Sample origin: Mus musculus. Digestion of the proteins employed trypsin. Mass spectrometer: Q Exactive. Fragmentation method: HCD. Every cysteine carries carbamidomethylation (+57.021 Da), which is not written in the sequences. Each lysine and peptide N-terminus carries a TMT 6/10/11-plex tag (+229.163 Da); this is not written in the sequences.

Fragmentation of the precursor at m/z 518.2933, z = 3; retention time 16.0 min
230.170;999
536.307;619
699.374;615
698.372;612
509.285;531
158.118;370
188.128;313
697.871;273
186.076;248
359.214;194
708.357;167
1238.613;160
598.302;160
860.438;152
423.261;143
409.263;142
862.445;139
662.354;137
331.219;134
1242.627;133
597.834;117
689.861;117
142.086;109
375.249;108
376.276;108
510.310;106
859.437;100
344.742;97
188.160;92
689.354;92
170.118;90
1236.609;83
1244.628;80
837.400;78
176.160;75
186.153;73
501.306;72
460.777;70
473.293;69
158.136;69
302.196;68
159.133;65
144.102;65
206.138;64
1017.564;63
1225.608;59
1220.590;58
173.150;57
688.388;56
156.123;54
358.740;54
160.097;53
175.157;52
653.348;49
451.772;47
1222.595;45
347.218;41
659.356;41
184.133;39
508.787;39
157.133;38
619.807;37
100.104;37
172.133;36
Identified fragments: intact tag = 230.17, y(2) = 536.31, b(5)++ = 509.29, b(1) = 359.21, y(4) = 708.36, b(3)++ = 423.26, a(1) = 331.22, y(6)++ = 597.83, y(1) = 376.28, y(5) = 837.40, b(5) = 1017.56, b(2)++ = 358.74, b(4)++ = 451.77, int KEGD = 659.36
Peptide: EKEGDCK (high)
Modifications: only the fixed ones
Molecular formula: C57[13C]12H116N13[15N]3O21S
Calculated mass: 1551.8535 Da
Precursor mass error: +2.9 ppm
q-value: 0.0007
Source protein: Laminin subunit alpha-2 (Lama2, Q60675)
Neutral mass: 1551.858 Da
Stretches of unproven order: none